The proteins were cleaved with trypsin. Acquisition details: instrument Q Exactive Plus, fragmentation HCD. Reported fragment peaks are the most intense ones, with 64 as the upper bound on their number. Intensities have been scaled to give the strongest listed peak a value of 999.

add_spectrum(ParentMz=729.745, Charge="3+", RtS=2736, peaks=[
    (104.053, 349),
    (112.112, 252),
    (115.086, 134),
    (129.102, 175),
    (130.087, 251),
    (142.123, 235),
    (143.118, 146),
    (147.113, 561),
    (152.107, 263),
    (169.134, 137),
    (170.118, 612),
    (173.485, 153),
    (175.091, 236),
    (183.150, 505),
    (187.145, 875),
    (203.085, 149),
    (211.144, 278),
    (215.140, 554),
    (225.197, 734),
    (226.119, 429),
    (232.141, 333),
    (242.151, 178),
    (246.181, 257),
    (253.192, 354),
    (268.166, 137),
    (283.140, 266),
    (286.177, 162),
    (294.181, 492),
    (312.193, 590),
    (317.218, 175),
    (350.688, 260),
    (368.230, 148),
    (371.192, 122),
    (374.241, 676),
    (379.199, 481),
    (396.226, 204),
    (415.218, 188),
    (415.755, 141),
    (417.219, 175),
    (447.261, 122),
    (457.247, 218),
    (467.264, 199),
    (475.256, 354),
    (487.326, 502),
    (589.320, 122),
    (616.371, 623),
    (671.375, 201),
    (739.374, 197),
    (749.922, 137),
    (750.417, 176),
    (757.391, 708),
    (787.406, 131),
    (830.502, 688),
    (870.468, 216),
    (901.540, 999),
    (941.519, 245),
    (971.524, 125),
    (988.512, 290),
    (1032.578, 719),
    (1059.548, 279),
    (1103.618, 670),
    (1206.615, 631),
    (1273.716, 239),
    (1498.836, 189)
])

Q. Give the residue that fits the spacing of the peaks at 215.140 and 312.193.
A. Gap of 97.053 observed, consistent with residue mass 97.053 for proline (P).

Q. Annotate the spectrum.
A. 147.113 -> y1 +K | 246.181 -> y2 +V | 317.218 -> y3 +A | 374.241 -> y4 +G | 487.326 -> y5 +I | 616.371 -> y6 +E | 830.502 -> y7 +K[+86.0368] | 415.755 -> y7^2 | 901.540 -> y8 +A | 1032.578 -> y9 +M | 1103.618 -> y10 +A | 1273.716 -> y12 +GL | 1498.836 -> y14 +PQ | 749.922 -> y14^2 | 215.140 -> b2 +LT | 312.193 -> b3 +P | 971.524 -> b9 | 129.102 -> y1-H2O | 130.087 -> y1-NH3 | 294.181 -> b3-H2O | 671.375 -> b6-H2O | 187.145 -> a2 | 175.091 -> AM-CO internal | 183.150 -> PI-CO internal | 203.085 -> AM internal | 211.144 -> PI internal | 226.119 -> PQ internal | 242.151 -> GLA internal | 283.140 -> PQG internal | 286.177 -> AK[+86.0368] internal | 371.192 -> EIGA internal | 396.226 -> PQGL internal | 415.218 -> AK[+86.0368]E internal | 417.219 -> MAK[+86.0368] internal | 467.264 -> PQGLA internal | 475.256 -> PITY internal | 104.053 -> M immonium | 750.417 -> y14^2 isotope

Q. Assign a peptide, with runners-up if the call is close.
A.
1) LTPITYPQGLAMAK[+86.0368]EIGAVK (fairly confident)

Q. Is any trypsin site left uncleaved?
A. It has none.

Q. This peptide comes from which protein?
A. Ras-related C3 botulinum toxin substrate 1 (Rac1, P63001), residues 134 to 153.

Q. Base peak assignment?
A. The peak at m/z 901.540 is assigned to y8, which represents the last 8 residues (AKEIGAVK), charge 1+.

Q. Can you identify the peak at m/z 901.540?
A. Peak at m/z 901.540, assigned y8: the last 8 residues (AKEIGAVK), charge 1+.